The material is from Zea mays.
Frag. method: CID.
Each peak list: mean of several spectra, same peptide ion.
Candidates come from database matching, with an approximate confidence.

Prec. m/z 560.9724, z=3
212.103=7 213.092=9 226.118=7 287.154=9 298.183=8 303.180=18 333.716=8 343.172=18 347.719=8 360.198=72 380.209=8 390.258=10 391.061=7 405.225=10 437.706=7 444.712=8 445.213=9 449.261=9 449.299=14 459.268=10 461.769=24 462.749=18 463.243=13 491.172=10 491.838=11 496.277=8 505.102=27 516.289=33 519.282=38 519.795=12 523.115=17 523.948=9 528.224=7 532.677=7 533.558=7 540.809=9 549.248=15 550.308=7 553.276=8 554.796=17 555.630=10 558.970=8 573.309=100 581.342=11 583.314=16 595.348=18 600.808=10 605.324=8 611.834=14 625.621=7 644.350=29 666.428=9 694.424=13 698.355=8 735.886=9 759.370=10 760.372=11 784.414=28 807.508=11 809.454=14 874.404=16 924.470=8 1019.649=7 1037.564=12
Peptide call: LPLRDVLDDAGGVGGAR (high, 99%)
Modifications: none; Theoretical neutral mass: 1679.8955 Da; Matched intensity: 59%; Stretches of unproven order: L3-D5, G15-R17
Interpreted peaks:
287.154  y7++
298.183  b5++
303.180  y3
343.172  y4-NH3
347.719  b6++
360.198  y4
437.706  y10++
459.268  y5
461.769  b8++
516.289  y6
519.282  b9++
554.796  b10++
573.309  y7
581.342  internal-PLRDV
583.314  b11++
595.348  b5
611.834  b12++
644.350  y8
666.428  a6
694.424  b6
735.886  y15++
759.370  y9
784.414  y16++
807.508  b7
874.404  y10
1037.564  b9